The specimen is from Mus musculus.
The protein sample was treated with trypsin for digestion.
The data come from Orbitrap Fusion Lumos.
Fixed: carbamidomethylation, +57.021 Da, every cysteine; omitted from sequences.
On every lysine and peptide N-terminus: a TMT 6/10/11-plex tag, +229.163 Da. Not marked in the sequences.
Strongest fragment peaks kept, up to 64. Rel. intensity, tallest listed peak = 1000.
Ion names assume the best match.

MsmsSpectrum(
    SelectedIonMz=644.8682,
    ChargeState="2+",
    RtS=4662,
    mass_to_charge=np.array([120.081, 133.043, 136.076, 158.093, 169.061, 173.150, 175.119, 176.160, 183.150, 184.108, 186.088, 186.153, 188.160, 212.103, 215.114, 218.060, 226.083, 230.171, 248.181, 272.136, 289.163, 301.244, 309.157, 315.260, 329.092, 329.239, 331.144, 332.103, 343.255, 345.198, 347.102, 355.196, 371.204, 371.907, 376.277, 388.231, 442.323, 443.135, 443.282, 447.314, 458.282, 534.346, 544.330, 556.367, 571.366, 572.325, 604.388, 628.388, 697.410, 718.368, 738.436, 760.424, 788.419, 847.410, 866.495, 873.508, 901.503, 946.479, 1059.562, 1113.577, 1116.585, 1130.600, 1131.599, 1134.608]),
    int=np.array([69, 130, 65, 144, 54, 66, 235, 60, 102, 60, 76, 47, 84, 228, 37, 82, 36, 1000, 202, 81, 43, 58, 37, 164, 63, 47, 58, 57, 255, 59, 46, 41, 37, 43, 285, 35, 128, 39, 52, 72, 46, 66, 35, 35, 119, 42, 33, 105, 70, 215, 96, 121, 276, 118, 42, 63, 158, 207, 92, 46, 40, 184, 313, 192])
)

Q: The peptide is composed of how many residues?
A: Number of residues: 10.

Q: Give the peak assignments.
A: y1 = 175.12 | y3 = 289.16 | y4 = 388.23 | y7 = 718.37 | y8 = 847.41 | y9 = 946.48 | b1 = 343.26 | b2 = 442.32 | b3 = 571.37 | b4 = 628.39 | b5 = 788.42 | b6 = 901.50 | y1-NH3 = 158.09 | y2-NH3 = 215.11 | y3-NH3 = 272.14 | y4-NH3 = 371.20 | a1 = 315.26 | a5 = 760.42 | a6 = 873.51 | EGC-H2O internal = 329.09 | GCL internal = 331.14 | EGC internal = 347.10 | C(cam) immonium = 133.04 | intact tag = 230.17

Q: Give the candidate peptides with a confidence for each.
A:
  LVEGCLVGGR (confidence 0.99)

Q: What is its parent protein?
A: NADH dehydrogenase [ubiquinone] flavoprotein 1, mitochondrial (Ndufv1, Q91YT0), residues 138 to 147.

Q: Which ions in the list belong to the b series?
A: b1, b2, b3, b4, b5 and b6.